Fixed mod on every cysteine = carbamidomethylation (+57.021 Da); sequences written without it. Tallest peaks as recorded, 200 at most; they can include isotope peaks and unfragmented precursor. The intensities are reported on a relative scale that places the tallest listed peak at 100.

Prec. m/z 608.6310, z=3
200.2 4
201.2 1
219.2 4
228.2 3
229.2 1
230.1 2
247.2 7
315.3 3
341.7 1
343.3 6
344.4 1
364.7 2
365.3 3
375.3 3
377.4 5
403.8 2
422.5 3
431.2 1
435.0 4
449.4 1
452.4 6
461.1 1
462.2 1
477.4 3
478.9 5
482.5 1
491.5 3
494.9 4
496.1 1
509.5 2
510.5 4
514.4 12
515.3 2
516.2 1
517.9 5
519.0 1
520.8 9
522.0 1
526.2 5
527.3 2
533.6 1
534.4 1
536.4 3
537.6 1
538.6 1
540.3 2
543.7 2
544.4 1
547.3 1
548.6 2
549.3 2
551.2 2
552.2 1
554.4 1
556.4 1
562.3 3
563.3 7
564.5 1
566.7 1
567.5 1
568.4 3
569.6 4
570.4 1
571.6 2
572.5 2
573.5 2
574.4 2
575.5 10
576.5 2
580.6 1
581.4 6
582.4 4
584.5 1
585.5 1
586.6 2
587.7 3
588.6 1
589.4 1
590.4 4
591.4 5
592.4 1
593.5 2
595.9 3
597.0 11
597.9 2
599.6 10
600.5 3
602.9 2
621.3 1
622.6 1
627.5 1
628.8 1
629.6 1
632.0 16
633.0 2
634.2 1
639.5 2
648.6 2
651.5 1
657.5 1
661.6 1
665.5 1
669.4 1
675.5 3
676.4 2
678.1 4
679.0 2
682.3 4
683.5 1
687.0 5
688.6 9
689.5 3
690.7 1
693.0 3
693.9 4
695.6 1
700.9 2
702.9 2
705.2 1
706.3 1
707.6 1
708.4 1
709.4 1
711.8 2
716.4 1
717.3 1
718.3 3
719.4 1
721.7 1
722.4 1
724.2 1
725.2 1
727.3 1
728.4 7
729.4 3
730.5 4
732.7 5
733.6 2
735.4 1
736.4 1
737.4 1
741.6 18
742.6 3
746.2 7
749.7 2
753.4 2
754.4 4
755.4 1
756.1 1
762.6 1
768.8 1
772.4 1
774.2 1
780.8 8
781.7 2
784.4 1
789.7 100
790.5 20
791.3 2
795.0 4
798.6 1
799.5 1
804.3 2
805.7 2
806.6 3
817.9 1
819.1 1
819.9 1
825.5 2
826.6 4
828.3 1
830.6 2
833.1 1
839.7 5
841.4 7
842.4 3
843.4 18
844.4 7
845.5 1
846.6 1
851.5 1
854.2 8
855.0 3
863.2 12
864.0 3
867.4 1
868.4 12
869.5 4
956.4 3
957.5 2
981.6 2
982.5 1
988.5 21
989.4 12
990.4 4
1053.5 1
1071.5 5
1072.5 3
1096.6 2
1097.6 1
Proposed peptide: TAGLPQNADIDFESFAK
Probability: 99%
Alternative assignments: none found
Mods: none | Chemical formula: C81H122N20O28 | Calculated monoisotopic mass: 1822.8737 Da | Bonds covered: 11 of 16
Annotated peaks: y14-NH3++ (789.7), y13++ (741.6), y7 (843.4), b9 (868.4), y6 (728.4), y7 13C (844.4), y5 (581.4), b4 (343.3), y4 (452.4), y9 (1071.5), b9 13C (869.5), y2-H2O (200.2), b7 (682.3), y3 (365.3), y6 13C (729.4), y9 13C (1072.5), b6 (568.4), b8 (753.4), b10 (981.6), b11 (1096.6), b3 (230.1), b7 13C (683.5), b11 13C (1097.6), b10 13C (982.5)

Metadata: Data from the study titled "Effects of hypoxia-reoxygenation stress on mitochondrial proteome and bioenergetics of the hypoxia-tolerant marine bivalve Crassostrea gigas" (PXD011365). Origin (species): Magallana gigas. Sample details: material: gill mitochondria; extract: phosphoprotein-enriched mitochondrial proteins. Proteolytic enzyme: trypsin. Expect fragment mass errors of up to 0.5 m/z.